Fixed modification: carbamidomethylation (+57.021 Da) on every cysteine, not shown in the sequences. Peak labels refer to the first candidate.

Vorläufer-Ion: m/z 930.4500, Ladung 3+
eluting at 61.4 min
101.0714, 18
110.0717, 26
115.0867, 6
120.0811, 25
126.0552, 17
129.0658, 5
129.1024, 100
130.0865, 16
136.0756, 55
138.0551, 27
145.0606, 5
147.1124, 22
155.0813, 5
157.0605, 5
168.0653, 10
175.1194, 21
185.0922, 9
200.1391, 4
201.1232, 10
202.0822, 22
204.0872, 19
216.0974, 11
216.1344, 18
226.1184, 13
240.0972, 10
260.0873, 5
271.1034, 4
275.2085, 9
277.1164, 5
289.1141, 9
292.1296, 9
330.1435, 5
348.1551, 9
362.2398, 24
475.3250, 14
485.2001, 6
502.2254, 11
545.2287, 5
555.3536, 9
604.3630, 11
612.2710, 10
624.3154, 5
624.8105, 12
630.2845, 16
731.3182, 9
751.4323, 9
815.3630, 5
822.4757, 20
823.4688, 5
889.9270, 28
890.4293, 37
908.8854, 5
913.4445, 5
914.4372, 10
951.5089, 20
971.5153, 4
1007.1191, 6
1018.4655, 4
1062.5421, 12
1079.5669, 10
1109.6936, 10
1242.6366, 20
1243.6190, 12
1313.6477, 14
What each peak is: y1 = 147.1124, y2 = 275.2085, y3 = 362.2398, y4 = 475.3250, y5 = 604.3630, y6 = 751.4323, y7 = 822.4757, y8 = 951.5089, y9 = 1079.5669, y10 = 1242.6366, y11 = 1313.6477, b2 = 145.0606, b3 = 260.0873, b5 = 502.2254, b6 = 630.2845, b7 = 731.3182, b10 = 1018.4655, y1-H2O = 129.1024, y1-NH3 = 130.0865, y9-NH3 = 1062.5421, b5-NH3 = 485.2001, b6-H2O = 612.2710, b8-NH3 = 815.3630, b9-H2O = 913.4445, b9-NH3 = 914.4372, internal TV = 201.1232, internal SN = 202.0822, internal SQ = 216.0974, internal SK = 216.1344, internal SNS-H2O = 271.1034, internal FE = 277.1164, internal SNS = 289.1141, internal YQ = 292.1296, internal EAF-H2O = 330.1435, internal EAF = 348.1551, imm Q = 101.0714, imm F = 120.0811, imm Y = 136.0756
Rank 1: SGDNKQTTVSNSQQAYQEAFEISKK as its M+1 isotope
Assignment confidence: 0.80
Not ruled out: none of these [0.20]
Neutral mass: 2788.328 Da (M+1 peak)

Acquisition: Species sampled: Homo sapiens. Sample details: material: peripheral blood mononuclear cells; treatment: inflammatory stimulation plus dexamethasone; extract: cytoplasmic proteins. Fragmentation | HCD.